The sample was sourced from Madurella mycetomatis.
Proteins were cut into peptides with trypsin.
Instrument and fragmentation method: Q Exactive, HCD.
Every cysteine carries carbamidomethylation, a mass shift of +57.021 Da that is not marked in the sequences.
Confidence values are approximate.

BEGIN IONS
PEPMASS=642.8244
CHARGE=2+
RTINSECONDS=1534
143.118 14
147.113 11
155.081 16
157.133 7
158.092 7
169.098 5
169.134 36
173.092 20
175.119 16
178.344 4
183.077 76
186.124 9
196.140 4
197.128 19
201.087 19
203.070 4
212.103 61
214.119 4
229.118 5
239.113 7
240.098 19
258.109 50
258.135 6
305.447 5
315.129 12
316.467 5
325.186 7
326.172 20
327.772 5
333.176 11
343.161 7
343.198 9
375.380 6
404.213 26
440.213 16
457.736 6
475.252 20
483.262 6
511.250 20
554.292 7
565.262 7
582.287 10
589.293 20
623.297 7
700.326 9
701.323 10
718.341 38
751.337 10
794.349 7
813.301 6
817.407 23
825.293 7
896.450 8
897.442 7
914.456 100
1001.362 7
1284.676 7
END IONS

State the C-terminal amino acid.
Lysine, written K.

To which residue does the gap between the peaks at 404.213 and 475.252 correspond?
The gap equals 71.039 and corresponds to alanine (A), which has a residue mass of 71.037.

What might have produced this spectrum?
* EAGLPVENAAGEK, 99%

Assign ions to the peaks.
914.456,y9
183.077,b2-H2O
258.109,b3
718.341,y7
169.134,internal PV-CO
404.213,y4
817.407,y8
173.092,a2
511.250,internal PVENA
589.293,y6
326.172,internal PVE
475.252,y5
201.087,b2
240.098,b3-H2O
197.128,internal PV
440.213,internal PVEN
315.129,internal ENA
147.113,y1
333.176,y3
582.287,internal PVENAA
700.326,y7-H2O
896.450,y9-H2O
897.442,y9-NH3
343.161,internal VEN
457.736,y9^2
229.118,internal VE

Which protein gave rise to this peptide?
D-3-phosphoglycerate dehydrogenase (MMYC01_200358, A0A175WHI2), residues 142 to 154.

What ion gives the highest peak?
The peak at m/z 914.456 comes from y9, that is, the last 9 residues (PVENAAGEK), charge 1+.